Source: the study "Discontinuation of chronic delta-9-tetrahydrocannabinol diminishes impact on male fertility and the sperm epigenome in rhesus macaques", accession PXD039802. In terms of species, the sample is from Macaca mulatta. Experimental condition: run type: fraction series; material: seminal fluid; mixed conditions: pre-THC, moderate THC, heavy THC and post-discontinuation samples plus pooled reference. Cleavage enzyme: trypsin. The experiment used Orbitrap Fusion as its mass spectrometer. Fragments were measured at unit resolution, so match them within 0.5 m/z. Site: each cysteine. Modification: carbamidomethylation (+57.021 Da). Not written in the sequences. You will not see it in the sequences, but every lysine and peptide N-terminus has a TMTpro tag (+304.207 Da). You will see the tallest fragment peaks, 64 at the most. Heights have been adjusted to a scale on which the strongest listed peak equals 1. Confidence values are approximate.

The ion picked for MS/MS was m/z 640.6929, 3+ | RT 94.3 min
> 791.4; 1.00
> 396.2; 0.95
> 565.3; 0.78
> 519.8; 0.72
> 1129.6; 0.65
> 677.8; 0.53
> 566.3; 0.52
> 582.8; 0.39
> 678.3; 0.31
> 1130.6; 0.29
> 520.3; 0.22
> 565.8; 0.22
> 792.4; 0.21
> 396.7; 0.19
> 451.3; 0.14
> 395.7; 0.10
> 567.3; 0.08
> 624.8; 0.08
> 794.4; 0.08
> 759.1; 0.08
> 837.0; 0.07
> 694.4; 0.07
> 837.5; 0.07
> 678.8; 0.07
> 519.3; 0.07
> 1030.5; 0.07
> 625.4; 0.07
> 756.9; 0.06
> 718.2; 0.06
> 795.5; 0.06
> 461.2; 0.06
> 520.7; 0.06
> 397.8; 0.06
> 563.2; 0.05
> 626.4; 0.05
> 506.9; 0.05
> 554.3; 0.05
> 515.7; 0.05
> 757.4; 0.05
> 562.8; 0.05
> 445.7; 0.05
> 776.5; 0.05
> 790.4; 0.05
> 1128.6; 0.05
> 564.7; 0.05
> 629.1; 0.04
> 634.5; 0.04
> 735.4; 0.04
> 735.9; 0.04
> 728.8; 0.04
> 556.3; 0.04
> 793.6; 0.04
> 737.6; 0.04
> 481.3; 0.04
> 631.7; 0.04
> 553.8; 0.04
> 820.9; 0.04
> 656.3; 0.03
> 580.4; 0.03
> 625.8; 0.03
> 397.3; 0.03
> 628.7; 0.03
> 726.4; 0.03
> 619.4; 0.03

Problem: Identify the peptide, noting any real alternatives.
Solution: FFLASCVPGADK
Posterior probability: 0.99
Not ruled out: none found

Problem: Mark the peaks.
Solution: 396.2: y5(2+), 451.3: y1, 515.7: b6(2+), 565.3: b7(2+), 566.3: y2, 567.3: y2 13C, 619.4: y3-18, 677.8: b10(2+), 791.4: y5, 792.4: y5 13C, 1030.5: b6, 1129.6: b7, 1130.6: b7 13C